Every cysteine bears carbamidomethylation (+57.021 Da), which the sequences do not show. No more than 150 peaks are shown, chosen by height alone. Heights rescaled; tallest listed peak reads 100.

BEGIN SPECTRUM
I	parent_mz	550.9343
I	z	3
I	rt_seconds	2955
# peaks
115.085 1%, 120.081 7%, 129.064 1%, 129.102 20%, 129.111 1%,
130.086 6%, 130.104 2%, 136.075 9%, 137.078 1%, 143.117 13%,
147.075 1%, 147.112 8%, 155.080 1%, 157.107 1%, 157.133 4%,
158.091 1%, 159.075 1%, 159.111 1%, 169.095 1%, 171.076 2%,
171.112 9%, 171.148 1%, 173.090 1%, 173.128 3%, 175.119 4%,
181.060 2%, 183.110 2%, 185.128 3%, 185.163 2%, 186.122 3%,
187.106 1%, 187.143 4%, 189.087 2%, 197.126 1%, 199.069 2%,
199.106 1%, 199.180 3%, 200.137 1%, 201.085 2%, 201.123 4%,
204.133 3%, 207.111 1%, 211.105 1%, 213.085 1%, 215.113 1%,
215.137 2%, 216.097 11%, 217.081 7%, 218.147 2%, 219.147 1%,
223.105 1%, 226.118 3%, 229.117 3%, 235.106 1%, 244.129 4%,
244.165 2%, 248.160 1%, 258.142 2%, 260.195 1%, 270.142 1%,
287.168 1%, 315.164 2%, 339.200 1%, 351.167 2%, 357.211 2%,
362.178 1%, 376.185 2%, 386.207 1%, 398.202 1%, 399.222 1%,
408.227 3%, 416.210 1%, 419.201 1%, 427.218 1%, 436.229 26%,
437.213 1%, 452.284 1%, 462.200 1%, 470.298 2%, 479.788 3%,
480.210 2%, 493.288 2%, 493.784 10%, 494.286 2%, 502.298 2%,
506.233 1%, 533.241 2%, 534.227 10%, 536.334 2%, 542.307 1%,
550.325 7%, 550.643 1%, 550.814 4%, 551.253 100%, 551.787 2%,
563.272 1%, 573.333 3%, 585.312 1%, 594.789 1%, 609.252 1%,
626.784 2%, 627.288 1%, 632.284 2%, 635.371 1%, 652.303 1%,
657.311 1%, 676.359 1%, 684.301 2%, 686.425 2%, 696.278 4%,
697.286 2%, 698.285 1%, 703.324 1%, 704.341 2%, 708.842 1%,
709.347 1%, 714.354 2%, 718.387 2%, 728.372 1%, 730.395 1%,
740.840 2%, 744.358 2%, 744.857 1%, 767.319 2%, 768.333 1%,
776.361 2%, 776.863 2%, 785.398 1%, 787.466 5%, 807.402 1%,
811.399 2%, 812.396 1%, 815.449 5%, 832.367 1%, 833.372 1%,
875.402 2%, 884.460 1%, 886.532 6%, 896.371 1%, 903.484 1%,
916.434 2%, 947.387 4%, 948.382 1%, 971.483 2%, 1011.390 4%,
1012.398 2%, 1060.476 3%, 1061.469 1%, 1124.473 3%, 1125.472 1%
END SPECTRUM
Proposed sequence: VALDKLN(deam)EASQ(deam)EM(ox)GK (prob. 0.99)
Molecular formula: C68H115N17O28S
Calculated monoisotopic mass: 1649.7818 Da
Error: -0.5 ppm
Intensity explained: 27%
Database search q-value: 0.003
Stretches of unproven order: none
Marked peaks:
* 129.10 = y1-H2O+
* 130.09 = y1-NH3+
* 130.10 = y1-H2O+ isotope
* 143.12 = a2+
* 147.11 = y1+
* 171.11 = b2+
* 186.12 = y2-H2O+
* 187.11 = y2-NH3+
* 204.13 = y2+
* 287.17 = y3-CH4SO+
* 351.17 = y3+
* 357.21 = internal-LDK
* 399.22 = b4+
* 416.21 = y4-CH4SO+
* 462.20 = y4-H2O+
* 470.30 = internal-LDKL
* 480.21 = y4+
* 594.79 = y11-CH4SO++
* 609.25 = y5+
* 626.78 = y11++
* 627.29 = y11++ isotope
* 632.28 = y6-CH4SO+
* 652.30 = y12-CH4SO++
* 684.30 = y12++
* 696.28 = y6+
* 697.29 = y6+ isotope
* 698.29 = y6+ 2nd isotope
* 703.32 = y7-CH4SO+
* 708.84 = y13-CH4SO++
* 709.35 = y13-CH4SO++ isotope
* 740.84 = y13++
* 744.36 = y14-CH4SO++
* 744.86 = y14-CH4SO++ isotope
* 767.32 = y7+
* 776.36 = y14++
* 776.86 = y14++ isotope
* 832.37 = y8-CH4SO+
* 833.37 = y8-CH4SO+ isotope
* 884.46 = b8+
* 896.37 = y8+
* 947.39 = y9-CH4SO+
* 948.38 = y9-CH4SO+ isotope
* 1011.39 = y9+
* 1012.40 = y9+ isotope
* 1060.48 = y10-CH4SO+
* 1124.47 = y10+
* 1125.47 = y10+ isotope

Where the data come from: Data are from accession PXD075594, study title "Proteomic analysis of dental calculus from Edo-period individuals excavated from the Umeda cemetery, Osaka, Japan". Enzyme used for proteolysis: trypsin. The measurements used Q Exactive Plus as the mass spectrometer and HCD for fragmentation.